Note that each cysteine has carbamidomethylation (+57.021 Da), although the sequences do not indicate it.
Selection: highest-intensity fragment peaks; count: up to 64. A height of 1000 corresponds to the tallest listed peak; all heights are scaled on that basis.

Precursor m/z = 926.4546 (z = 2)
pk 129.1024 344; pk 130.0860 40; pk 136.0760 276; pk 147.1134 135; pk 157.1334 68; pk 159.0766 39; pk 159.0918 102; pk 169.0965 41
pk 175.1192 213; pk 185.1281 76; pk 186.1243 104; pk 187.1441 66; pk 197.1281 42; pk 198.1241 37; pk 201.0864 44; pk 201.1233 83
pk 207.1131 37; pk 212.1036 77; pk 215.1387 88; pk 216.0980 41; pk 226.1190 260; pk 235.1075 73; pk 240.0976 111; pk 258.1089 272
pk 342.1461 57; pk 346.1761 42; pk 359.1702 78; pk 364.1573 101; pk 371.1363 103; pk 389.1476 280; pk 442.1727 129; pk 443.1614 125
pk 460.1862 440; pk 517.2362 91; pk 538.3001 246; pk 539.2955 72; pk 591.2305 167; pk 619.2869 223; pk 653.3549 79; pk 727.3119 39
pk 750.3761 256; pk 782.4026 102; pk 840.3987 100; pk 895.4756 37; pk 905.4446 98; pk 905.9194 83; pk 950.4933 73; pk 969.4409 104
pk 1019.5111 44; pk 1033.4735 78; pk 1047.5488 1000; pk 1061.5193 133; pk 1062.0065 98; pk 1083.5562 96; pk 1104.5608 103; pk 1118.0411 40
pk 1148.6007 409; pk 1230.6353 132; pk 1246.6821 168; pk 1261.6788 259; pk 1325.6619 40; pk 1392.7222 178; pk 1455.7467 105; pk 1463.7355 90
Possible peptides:
- (+42.01)-TNMAMLTPSIPDYTVR 0.85
Modified residues: acetylation on the N-terminus
Theoretical neutral mass: 1850.8907 Da
Precursor mass error: +2.2 ppm
Matched intensity: 55%
Source protein: phosphoenolpyruvate carboxykinase (GTP) (DPMN_174514, A0A9D4E6I1)
Location: 312-327
Protein's organism: Dreissena polymorpha
Order not fixed by the main ion series: T1-N2, S9-I10, P11-D12, Y13-V15
Annotated peaks:
pk 129.1024 344 [unknown]; pk 130.0860 40 [unknown]; pk 136.0760 276 [imm Y]; pk 147.1134 135 [unknown]; pk 157.1334 68 [unknown]; pk 159.0766 39 [unknown]; pk 159.0918 102 [unknown]; pk 169.0965 41 [unknown]
pk 175.1192 213 [y1+]; pk 185.1281 76 [unknown]; pk 186.1243 104 [unknown]; pk 187.1441 66 [int(LT-CO)]; pk 197.1281 42 [int(LT-H2O)]; pk 198.1241 37 [unknown]; pk 201.0864 44 [unknown]; pk 201.1233 83 [int(SI)]
pk 207.1131 37 [unknown]; pk 212.1036 77 [unknown]; pk 215.1387 88 [int(LT)]; pk 216.0980 41 [unknown]; pk 226.1190 260 [unknown]; pk 235.1075 73 [unknown]; pk 240.0976 111 [b2-H2O+]; pk 258.1089 272 [b2+]
pk 342.1461 57 [unknown]; pk 346.1761 42 [unknown]; pk 359.1702 78 [unknown]; pk 364.1573 101 [unknown]; pk 371.1363 103 [b3-H2O+]; pk 389.1476 280 [b3+]; pk 442.1727 129 [b4-H2O+]; pk 443.1614 125 [b4-NH3+]
pk 460.1862 440 [b4+]; pk 517.2362 91 [unknown]; pk 538.3001 246 [y4+]; pk 539.2955 72 [unknown]; pk 591.2305 167 [b5+]; pk 619.2869 223 [unknown]; pk 653.3549 79 [unknown]; pk 727.3119 39 [unknown]
pk 750.3761 256 [y6+]; pk 782.4026 102 [unknown]; pk 840.3987 100 [unknown]; pk 895.4756 37 [unknown]; pk 905.4446 98 [unknown]; pk 905.9194 83 [unknown]; pk 950.4933 73 [y8+]; pk 969.4409 104 [unknown]
pk 1019.5111 44 [unknown]; pk 1033.4735 78 [unknown]; pk 1047.5488 1000 [y9+]; pk 1061.5193 133 [unknown]; pk 1062.0065 98 [unknown]; pk 1083.5562 96 [unknown]; pk 1104.5608 103 [unknown]; pk 1118.0411 40 [unknown]
pk 1148.6007 409 [y10+]; pk 1230.6353 132 [unknown]; pk 1246.6821 168 [unknown]; pk 1261.6788 259 [y11+]; pk 1325.6619 40 [unknown]; pk 1392.7222 178 [y12+]; pk 1455.7467 105 [unknown]; pk 1463.7355 90 [unknown]

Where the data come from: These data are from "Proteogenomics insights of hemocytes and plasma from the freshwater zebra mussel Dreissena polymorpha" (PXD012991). Derived from Dreissena polymorpha. The digesting enzyme was trypsin. The instrument was Q Exactive.